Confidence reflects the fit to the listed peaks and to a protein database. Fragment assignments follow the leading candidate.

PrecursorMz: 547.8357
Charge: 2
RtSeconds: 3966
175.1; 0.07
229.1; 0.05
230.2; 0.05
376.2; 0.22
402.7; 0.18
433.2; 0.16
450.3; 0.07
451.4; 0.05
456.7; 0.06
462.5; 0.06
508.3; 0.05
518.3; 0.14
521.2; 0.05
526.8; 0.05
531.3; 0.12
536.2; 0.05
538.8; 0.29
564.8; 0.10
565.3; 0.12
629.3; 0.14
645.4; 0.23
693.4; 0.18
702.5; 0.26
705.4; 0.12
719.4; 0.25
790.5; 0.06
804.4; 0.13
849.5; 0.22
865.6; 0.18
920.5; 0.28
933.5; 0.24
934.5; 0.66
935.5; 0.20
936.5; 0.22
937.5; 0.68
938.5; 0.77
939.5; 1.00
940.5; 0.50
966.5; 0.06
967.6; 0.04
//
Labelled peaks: 175.1 [y1+ +R] | 450.3 [y4+ +GFA] | 719.4 [y7+ +GLV] | 376.2 [b1+ +[TMTpro]-A] | 433.2 [b2+ +G] | 645.4 [b4+ +LV] | 702.5 [b5+ +G] | 849.5 [b6+ +F] | 920.5 [b7+ +A] | 229.1 [y2-NH3+] | 531.3 [y5-H2O+] | 518.3 [a3+] | 538.8 [p-H2O++]
Top hit: [TMTpro]-AGLVGFAR, 0.99
Monoisotopic mass: 1093.6569 Da; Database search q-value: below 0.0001

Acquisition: Taxon: Streptomyces formicae. The study examines how the formicamycin biosynthetic gene cluster in Streptomyces formicae is regulated by its pathway-specific regulators, including the redox-sensitive MarR-family repressor ForJ. Whole-cell proteomics compared wild type with a forJ deletion mutant grown on solid medium, using TMT16plex multiplexing with high-pH reversed-phase fractionation. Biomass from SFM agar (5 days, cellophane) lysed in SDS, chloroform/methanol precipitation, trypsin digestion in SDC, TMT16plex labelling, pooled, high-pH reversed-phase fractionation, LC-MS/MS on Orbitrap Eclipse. Conditions of this sample: material: whole-cell biomass; medium: SFM agar; time: 5 days growth. Peptides were generated by digestion with trypsin. The measurements used Orbitrap Eclipse as the mass spectrometer and CID for fragmentation. Low-resolution MS/MS; allow 0.5 m/z on fragment masses.